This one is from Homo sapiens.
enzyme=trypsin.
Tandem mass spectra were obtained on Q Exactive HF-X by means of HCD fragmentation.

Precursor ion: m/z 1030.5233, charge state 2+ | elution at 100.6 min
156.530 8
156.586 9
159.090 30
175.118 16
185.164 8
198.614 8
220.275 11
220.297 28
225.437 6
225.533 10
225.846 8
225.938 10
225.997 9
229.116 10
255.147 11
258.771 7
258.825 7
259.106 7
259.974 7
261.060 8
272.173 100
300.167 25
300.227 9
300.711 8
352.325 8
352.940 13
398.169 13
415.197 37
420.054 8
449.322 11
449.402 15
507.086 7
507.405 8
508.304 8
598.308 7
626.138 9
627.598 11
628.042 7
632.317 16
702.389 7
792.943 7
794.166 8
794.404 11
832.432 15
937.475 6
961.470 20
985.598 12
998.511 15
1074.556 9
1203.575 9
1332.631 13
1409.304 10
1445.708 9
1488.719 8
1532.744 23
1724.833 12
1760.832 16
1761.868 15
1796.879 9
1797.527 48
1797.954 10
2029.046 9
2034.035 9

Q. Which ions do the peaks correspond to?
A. 632.317 -> y5 | 832.432 -> y7 | 961.470 -> y8 | 1074.556 -> y9 | 1332.631 -> y11 | 1445.708 -> y12 | 1532.744 -> y13 | 937.475 -> y16 2+ | 300.167 -> b2 | 415.197 -> b3 | 272.173 -> a2 | 159.090 -> imm W

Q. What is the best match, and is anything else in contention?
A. WIDISLEEIESIDQEIK [99%]

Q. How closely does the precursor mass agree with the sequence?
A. Since the calculated m/z is 1030.5253, the error works out to -2.0 ppm.